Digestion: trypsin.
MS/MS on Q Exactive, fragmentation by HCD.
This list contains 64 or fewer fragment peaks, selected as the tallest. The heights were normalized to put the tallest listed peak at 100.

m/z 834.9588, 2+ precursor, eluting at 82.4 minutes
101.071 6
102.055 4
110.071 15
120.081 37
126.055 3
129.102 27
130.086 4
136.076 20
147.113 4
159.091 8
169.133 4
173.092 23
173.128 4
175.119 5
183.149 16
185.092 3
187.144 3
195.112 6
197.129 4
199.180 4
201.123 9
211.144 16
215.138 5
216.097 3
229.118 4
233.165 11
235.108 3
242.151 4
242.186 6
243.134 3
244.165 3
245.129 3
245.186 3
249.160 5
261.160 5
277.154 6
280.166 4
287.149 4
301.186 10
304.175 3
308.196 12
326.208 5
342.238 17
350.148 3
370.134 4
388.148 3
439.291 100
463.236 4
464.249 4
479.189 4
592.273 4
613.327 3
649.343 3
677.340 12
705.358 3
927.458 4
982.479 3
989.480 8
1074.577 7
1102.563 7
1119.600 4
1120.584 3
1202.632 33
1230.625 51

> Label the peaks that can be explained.
y2 245.186
y3 342.238
y4 439.291
b2 304.175
b5 677.340
b8 989.480
b9 1102.563
b10 1230.625
b2-NH3 287.149
a5 649.343
a9 1074.577
a10 1202.632
internal-PPI 308.196
immonium Q 101.071
immonium E 102.055
immonium F 120.081

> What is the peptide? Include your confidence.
{"FRFPEPSQLQPPIL": "99%"}

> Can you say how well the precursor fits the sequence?
We calculate m/z 834.9590, so the error is -0.3 ppm.